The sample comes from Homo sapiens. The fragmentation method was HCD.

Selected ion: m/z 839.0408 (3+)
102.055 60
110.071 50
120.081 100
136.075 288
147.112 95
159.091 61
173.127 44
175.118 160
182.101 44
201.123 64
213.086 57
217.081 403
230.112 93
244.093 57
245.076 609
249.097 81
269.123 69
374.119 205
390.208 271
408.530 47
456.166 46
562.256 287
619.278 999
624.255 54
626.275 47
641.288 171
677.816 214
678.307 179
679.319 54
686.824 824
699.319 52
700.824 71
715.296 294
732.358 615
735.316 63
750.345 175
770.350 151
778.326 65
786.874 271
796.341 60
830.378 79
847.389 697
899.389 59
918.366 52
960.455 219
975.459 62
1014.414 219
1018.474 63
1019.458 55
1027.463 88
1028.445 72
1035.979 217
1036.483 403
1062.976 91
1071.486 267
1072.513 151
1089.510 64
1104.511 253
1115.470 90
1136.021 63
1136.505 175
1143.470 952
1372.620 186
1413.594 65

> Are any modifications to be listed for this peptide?
No reportable modification.

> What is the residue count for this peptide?
Peptide length = 26 residues.

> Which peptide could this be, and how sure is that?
{"DEEAGGRPAMEPGNGSLDLGGDSAGR": "firm"}

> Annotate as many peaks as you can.
102.055 = imm(E) | 173.127 = int SL-CO | 175.118 = y(1) | 201.123 = int SL | 217.081 = a(2) | 245.076 = b(2) | 269.123 = int PGN | 374.119 = b(3) | 390.208 = y(4) | 562.256 = y(6) | 619.278 = y(7) | 677.816 = y(15)-H2O++ | 678.307 = y(15)-NH3++ | 686.824 = y(15)++ | 715.296 = b(7) | 732.358 = y(8) | 778.326 = b(16)++ | 847.389 = y(9) | 1014.414 = b(10) | 1027.463 = y(22)-NH3++ | 1035.979 = y(22)++ | 1036.483 = y(22)++ iso1 | 1062.976 = y(23)-NH3++ | 1071.486 = y(23)++ | 1104.511 = y(12) | 1115.470 = a(11) | 1136.021 = y(24)++ | 1143.470 = b(11)

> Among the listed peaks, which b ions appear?
b2, b3, b7, b10, b11 and b16.